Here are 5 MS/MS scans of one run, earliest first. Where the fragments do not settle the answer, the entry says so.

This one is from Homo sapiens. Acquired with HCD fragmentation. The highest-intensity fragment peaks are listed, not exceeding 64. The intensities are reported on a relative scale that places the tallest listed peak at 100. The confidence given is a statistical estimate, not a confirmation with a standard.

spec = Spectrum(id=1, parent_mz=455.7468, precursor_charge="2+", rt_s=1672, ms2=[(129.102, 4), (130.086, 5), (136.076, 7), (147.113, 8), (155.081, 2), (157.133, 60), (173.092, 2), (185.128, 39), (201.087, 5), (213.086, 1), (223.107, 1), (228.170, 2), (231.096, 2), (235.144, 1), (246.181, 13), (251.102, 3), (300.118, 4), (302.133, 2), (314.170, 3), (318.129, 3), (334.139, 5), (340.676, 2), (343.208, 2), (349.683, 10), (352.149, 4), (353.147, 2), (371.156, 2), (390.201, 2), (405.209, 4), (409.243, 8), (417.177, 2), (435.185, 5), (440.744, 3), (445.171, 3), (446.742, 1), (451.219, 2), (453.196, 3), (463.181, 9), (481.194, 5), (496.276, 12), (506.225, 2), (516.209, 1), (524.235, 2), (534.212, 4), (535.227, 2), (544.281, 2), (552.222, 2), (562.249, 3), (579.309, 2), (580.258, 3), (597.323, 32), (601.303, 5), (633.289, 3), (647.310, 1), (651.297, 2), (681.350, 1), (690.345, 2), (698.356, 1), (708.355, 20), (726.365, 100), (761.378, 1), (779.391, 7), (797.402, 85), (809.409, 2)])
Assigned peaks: y1-H2O = 129.102; y1-NH3 = 130.086; imm Y = 136.076; y1 = 147.113; a2 = 157.133; internal-AE-CO = 173.092; b2 = 185.128; internal-AE = 201.087; internal-ET-H2O = 213.086; internal-SY-CO = 223.107; y2-H2O = 228.170; internal-ET = 231.096; y2 = 246.181; internal-SY = 251.102; internal-ETS-H2O = 300.118; internal-AET = 302.133; b3 = 314.170; internal-ETS = 318.129; internal-TSY-H2O = 334.139; internal-TSY = 352.149; y7-H2O²⁺ = 390.201; y3 = 409.243; precursor-H2O²⁺ = 446.742; internal-TSYV = 451.219; internal-ETSY = 481.194; y4 = 496.276; y5-H2O = 579.309; y5 = 597.323; y6-H2O = 708.355; y6 = 726.365; y7-H2O = 779.391; y7 = 797.402
Sequences that fit:
1. LAETSYVK - almost certain, 99%
Calculated mass: 909.4807 Da
Measured neutral mass: 909.479 Da
Order taken from the database: none

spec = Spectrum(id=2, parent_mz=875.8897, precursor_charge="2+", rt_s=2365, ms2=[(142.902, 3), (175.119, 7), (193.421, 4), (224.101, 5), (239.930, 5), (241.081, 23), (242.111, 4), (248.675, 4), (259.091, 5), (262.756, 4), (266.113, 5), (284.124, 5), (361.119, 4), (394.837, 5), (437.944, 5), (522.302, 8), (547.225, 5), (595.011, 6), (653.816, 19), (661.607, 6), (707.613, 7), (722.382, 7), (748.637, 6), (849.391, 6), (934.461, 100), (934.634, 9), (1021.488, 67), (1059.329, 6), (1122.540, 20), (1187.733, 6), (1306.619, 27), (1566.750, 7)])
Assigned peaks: y1 = 175.119; internal-GPS-H2O = 224.101; b2-H2O = 241.081; internal-GPS = 242.111; b2 = 259.091; internal-EGP-H2O = 266.113; internal-EGP = 284.124; y4 = 522.302; y12²⁺ = 653.816; y6 = 722.382; y8 = 934.461; y9 = 1021.488; y10 = 1122.540; y12 = 1306.619
Sequences that fit:
1. EEEGPSTSPDAESLFR - almost certain, 99%
Calculated mass: 1749.7693 Da
Protein: Melanoma-associated antigen 4 (MAGEA4, P43358)
Protein positions: 92-107
Measured neutral mass: 1749.765 Da
Order taken from the database: E3-G4, P5-S6, P9-D10, A11-E12, S13-F15

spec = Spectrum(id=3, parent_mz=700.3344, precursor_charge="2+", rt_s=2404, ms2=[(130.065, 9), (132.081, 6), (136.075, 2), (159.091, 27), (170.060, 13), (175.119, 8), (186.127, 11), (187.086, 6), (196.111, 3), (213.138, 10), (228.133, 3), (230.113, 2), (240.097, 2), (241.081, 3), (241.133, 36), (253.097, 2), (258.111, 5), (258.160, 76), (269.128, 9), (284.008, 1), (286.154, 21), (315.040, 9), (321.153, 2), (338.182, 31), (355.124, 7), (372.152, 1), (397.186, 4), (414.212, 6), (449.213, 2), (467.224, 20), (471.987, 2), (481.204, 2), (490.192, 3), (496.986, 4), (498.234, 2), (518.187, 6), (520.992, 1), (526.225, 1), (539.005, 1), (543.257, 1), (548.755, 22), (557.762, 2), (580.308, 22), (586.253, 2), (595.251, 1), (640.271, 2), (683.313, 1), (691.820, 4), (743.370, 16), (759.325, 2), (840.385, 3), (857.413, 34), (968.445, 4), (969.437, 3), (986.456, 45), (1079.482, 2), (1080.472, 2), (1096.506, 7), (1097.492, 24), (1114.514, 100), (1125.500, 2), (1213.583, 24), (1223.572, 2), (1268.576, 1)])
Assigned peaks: imm Y = 136.075; imm W = 159.091; y1 = 175.119; internal-VQ = 228.133; a2 = 258.160; b2 = 286.154; y2-NH3 = 321.153; y2 = 338.182; internal-QEN = 372.152; b3-NH3 = 397.186; b3 = 414.212; y3-H2O = 449.213; y3 = 467.224; b4-NH3 = 526.225; b4 = 543.257; y8-H2O²⁺ = 548.755; y8²⁺ = 557.762; y4 = 580.308; b5-NH3 = 640.271; precursor-NH3²⁺ = 691.820; y5 = 743.370; y6-NH3 = 840.385; y6 = 857.413; y7-H2O = 968.445; y7-NH3 = 969.437; y7 = 986.456; y8-H2O = 1096.506; y8-NH3 = 1097.492; y8 = 1114.514; y9 = 1213.583
Sequences that fit:
1. WVQENYLEYR - almost certain, 99%
Calculated mass: 1398.6568 Da
Measured neutral mass: 1398.654 Da
Order taken from the database: none

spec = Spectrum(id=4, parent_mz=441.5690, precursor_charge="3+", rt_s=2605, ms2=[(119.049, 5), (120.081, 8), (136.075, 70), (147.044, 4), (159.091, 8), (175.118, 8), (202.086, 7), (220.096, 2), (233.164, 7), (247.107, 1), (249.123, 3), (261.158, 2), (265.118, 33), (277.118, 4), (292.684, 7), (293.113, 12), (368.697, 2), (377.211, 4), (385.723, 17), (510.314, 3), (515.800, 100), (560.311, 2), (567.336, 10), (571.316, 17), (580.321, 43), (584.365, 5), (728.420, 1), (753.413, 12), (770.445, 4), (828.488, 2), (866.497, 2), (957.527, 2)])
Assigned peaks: imm F = 120.081; imm Y = 136.075; imm W = 159.091; a2 = 265.118; y6²⁺ = 292.684; b2 = 293.113; y7-NH3²⁺ = 377.211; y7²⁺ = 385.723; y5-NH3 = 510.314; y9²⁺ = 515.800; y6-NH3 = 567.336; y10-H2O²⁺ = 571.316; y10²⁺ = 580.321; y6 = 584.365; y7-NH3 = 753.413; y7 = 770.445; y8-NH3 = 866.497
Sequences that fit:
1. YEFLWGPRALA - more likely than not, 80%
Measured neutral mass: 1321.685 Da

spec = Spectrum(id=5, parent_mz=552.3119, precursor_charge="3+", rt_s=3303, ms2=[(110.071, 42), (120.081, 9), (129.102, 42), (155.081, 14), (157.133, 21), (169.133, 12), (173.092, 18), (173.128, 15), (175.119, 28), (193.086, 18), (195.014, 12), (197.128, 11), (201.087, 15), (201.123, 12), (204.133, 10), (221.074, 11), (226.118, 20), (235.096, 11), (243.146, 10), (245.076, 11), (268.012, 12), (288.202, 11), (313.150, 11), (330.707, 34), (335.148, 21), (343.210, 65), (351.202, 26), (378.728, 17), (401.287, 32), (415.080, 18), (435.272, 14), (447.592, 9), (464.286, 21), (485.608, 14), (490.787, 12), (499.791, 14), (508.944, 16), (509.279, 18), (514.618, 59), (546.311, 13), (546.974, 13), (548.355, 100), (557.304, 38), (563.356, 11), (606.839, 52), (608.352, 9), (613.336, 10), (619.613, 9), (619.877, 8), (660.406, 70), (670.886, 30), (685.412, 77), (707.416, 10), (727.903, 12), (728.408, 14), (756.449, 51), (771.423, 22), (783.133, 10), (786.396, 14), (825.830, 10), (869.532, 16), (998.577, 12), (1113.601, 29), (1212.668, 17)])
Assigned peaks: imm H = 110.071; imm F = 120.081; a2 = 173.128; y1 = 175.119; b2 = 201.123; internal-NK = 243.146; internal-DE = 245.076; y2 = 288.202; y5²⁺ = 343.210; y6²⁺ = 378.728; y3 = 401.287; y7²⁺ = 435.272; y11³⁺ = 447.592; y12³⁺ = 485.608; y8-H2O²⁺ = 490.787; y8²⁺ = 499.791; y13³⁺ = 514.618; precursor-H2O³⁺ = 546.311; y4 = 548.355; y9²⁺ = 557.304; y10²⁺ = 606.839; y11²⁺ = 670.886; y5 = 685.412; y12²⁺ = 727.903; y12²⁺ 13C = 728.408; y6 = 756.449; y13²⁺ = 771.423; b7 = 786.396; y7 = 869.532; y8 = 998.577; y9 = 1113.601; y10 = 1212.668
Sequences that fit:
1. LSNKVDELAHFLLR - almost certain, 99%
Calculated mass: 1653.9202 Da
Protein: Melanoma-associated antigen 4 (MAGEA4, P43358)
Protein positions: 110-123
Measured neutral mass: 1653.914 Da
Order taken from the database: none